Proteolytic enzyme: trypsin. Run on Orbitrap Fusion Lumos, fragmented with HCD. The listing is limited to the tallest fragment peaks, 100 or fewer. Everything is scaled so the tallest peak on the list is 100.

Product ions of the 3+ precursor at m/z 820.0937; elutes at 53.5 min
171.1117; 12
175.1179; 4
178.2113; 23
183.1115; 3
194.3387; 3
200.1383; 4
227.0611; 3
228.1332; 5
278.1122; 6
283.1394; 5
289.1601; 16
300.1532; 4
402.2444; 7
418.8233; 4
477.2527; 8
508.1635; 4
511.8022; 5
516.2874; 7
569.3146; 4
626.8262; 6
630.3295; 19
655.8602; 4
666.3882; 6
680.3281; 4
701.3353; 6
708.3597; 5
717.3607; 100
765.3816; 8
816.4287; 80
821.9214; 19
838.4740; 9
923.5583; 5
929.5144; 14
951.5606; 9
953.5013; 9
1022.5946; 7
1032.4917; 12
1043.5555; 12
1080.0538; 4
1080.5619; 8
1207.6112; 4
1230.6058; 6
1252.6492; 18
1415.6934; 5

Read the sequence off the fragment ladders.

The precursor m/z of 820.0937 at charge 3+ translates to a neutral mass of 2457.259 Da.

Reading the y ions from the C-terminus, with water plus a proton (19.018) as the start:
y1 175.1179: +156.1001 = R
y? 289.1601: +114.0422 = a gap consistent with N, or G + G
y? 402.2444: +113.0843 = L/I
y? 516.2874: +114.0430 = N
y? 630.3295: +114.0421 = N
y? 717.3607: +87.0312 = S
y? 816.4287: +99.0680 = V
y? 929.5144: +113.0857 = L/I
y? 1043.5555: +114.0411 = N
Mass difference, last y ion to MH+: 1414.71 = unidentified residues

b series, N-terminal residue first, counted from a proton (1.007):
b2 171.1117: +170.1044 = a gap that could be A + V, or G + L/I
b3 300.1532: +129.0415 = E
b? 666.3882: +366.2350 = unidentified residues
b? 838.4740: +172.0858 = a gap that could be A + T
b? 951.5606: +113.0866 = L/I
b? 1022.5946: +71.0340 = A
b? 1252.6492: +230.0546 = a gap consistent with D + D

From b 1252.6492, y 1043.5555 and the neutral mass: 163.07 = Y

What the steps support is [170.1044 Da]E[366.2350 Da][172.0858 Da]LA[230.0546 Da]YNLVSNNL[114.0422 Da]R; they leave the rest open. Mass does not tell L from I, so L stands for either.

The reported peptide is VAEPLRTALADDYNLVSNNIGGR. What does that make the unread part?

- VA: calculated 170.106, observed 170.1044
- PLR: calculated 366.238, observed 366.2350
- TA: calculated 172.085, observed 172.0858
- DD: calculated 230.054, observed 230.0546
- GG: calculated 114.043, observed 114.0422
Whole peptide: calculated 2457.261 Da, measured 2457.259.

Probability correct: 99%
Assignments:
171.1117 → b2
175.1179 → y1
200.1383 → internal-NL-CO
228.1332 → internal-NL
278.1122 → internal-YN
289.1601 → y3
300.1532 → b3
402.2444 → y4
508.1635 → internal-DDYN
511.8022 → b10 2+
516.2874 → y5
569.3146 → b11 2+
626.8262 → b12 2+
630.3295 → y6
666.3882 → b6
708.3597 → b13 2+
717.3607 → y7
765.3816 → b14 2+
816.4287 → y8
821.9214 → b15 2+
838.4740 → b8
923.5583 → a9
929.5144 → y9
951.5606 → b9
1022.5946 → b10
1043.5555 → y10
1080.0538 → y20 2+
1080.5619 → y20 2+ isotope
1252.6492 → b12